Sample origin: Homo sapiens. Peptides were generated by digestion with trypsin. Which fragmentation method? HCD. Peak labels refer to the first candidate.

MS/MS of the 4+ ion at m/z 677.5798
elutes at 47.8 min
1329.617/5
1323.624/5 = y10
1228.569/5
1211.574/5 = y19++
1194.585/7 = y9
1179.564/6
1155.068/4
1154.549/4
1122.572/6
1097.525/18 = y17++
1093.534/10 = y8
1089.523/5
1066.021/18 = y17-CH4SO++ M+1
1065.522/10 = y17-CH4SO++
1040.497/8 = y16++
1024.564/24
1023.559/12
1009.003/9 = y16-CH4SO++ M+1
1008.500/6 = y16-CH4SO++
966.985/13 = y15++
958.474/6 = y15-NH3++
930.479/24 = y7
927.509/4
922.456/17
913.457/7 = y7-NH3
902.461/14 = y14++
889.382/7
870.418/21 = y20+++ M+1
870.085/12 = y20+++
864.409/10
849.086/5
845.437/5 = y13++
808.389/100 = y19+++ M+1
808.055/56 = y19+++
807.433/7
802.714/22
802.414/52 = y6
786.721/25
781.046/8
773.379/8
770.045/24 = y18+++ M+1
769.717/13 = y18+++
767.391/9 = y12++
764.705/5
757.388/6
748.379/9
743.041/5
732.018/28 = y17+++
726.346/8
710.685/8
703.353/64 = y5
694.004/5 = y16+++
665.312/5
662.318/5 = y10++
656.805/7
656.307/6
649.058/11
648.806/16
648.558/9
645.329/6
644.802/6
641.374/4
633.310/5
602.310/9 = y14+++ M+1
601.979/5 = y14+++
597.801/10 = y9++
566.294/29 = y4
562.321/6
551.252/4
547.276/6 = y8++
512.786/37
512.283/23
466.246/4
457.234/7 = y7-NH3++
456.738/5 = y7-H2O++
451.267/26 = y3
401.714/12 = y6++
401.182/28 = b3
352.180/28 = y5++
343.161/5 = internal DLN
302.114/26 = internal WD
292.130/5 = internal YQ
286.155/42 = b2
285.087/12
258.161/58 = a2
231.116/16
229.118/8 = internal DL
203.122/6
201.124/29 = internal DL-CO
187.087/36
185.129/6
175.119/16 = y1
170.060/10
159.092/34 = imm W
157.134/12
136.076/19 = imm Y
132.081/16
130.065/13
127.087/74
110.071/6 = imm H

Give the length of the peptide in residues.
21 residues long.

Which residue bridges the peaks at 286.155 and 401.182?
The distance between the peaks is 115.027, which fits the residue mass of aspartate (D), 115.027.

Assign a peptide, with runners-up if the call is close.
{"VWDLNM[Oxidation]ENRPIETYQVHDYLR": "confident"}

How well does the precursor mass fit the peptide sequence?
The deviation from the calculated m/z of 677.5788 is +1.5 ppm.

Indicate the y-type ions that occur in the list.
y1, y3, y4, y5, y6, y7, y8, y9, y10, y12, y13, y14, y15, y16, y17, y18, y19 and y20.